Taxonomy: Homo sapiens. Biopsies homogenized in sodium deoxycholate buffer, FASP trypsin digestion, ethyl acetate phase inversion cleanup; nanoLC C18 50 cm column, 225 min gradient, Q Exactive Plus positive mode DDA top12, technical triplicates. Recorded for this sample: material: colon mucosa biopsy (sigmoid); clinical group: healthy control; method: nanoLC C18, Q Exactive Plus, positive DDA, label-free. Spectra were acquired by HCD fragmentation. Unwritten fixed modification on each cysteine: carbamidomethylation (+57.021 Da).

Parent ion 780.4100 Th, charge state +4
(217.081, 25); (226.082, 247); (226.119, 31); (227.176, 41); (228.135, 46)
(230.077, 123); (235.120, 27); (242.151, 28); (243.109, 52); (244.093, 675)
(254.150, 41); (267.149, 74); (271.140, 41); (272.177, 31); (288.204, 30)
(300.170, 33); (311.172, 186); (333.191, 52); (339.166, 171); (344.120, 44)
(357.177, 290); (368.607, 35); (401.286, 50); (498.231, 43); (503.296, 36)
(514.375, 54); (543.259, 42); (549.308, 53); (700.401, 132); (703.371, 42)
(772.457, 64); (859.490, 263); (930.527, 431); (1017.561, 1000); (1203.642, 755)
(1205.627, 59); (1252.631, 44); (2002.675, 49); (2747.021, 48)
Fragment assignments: 288.204 is y2 | 401.286 is y3 | 514.375 is y4 | 772.457 is y6 | 859.490 is y7 | 930.527 is y8 | 1017.561 is y9 | 1203.642 is y10 | 217.081 is internal SE | 226.082 is internal EN-H2O | 227.176 is internal II | 228.135 is internal NI | 244.093 is internal EN | 272.177 is internal IW-CO | 300.170 is internal IW | 339.166 is internal ENI-H2O | 357.177 is internal ENI | 543.259 is internal ENIW
Proposed sequence: (ac)-EDIIEEVTVGYIRENIWSASEELLLR, 0.90
Mods: acetylation on the N-terminus; Precursor mass error: +7.7 ppm; Matched intensity: 77%; Bond coverage: 8 of 25; Protein: Ras GTPase-activating-like protein IQGAP2 (IQGAP2, Q13576); Location: 641-666; Observed mass: 3117.611 Da; Order not fixed by the main ion series: E1-I16, L25-R26